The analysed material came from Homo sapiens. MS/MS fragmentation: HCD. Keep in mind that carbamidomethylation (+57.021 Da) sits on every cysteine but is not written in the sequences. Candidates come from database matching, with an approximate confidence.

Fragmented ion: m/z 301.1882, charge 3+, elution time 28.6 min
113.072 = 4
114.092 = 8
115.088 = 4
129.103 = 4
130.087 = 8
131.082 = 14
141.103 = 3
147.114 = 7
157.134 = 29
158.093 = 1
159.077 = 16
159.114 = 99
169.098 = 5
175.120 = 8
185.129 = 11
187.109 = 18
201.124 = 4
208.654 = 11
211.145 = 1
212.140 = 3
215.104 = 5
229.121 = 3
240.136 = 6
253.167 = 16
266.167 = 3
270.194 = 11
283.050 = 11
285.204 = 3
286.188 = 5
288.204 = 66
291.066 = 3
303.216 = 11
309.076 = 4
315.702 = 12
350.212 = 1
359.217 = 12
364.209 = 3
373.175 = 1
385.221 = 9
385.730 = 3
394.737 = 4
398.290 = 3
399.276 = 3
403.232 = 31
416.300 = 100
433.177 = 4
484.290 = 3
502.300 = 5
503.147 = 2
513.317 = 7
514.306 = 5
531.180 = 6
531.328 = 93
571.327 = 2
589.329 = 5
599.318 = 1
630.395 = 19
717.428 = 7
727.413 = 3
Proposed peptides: {"LASVDLRK": "high, 99%"}
Mass error: +3.9 ppm | Source protein: Cerebral dopamine neurotrophic factor (CDNF, Q49AH0) | Protein's organism: Homo sapiens
Marked peaks:
113.072 = 4 ?
114.092 = 8 ?
115.088 = 4 ?
129.103 = 4 y1-18
130.087 = 8 y1-17
131.082 = 14 internal AS-28
141.103 = 3 ?
147.114 = 7 y1
157.134 = 29 a2
158.093 = 1 ?
159.077 = 16 internal AS
159.114 = 99 internal SV-28
169.098 = 5 internal SV-18
175.120 = 8 ?
185.129 = 11 b2
187.109 = 18 internal SV
201.124 = 4 internal DL-28
208.654 = 11 y3^2
211.145 = 1 ?
212.140 = 3 ?
215.104 = 5 internal VD
229.121 = 3 internal DL
240.136 = 6 ?
253.167 = 16 ?
266.167 = 3 y4^2
270.194 = 11 internal LR
283.050 = 11 ?
285.204 = 3 y2-18
286.188 = 5 y2-17
288.204 = 66 ?
291.066 = 3 ?
303.216 = 11 y2
309.076 = 4 ?
315.702 = 12 y5^2
350.212 = 1 y6-18^2
359.217 = 12 y6^2
364.209 = 3 ?
373.175 = 1 internal ASVD
385.221 = 9 internal DLR
385.730 = 3 y7-18^2
394.737 = 4 y7^2
398.290 = 3 y3-18
399.276 = 3 y3-17
403.232 = 31 ?
416.300 = 100 y3
433.177 = 4 ?
484.290 = 3 internal VDLR
502.300 = 5 ?
503.147 = 2 ?
513.317 = 7 y4-18
514.306 = 5 y4-17
531.180 = 6 ?
531.328 = 93 y4
571.327 = 2 ?
589.329 = 5 ?
599.318 = 1 ?
630.395 = 19 y5
717.428 = 7 y6
727.413 = 3 ?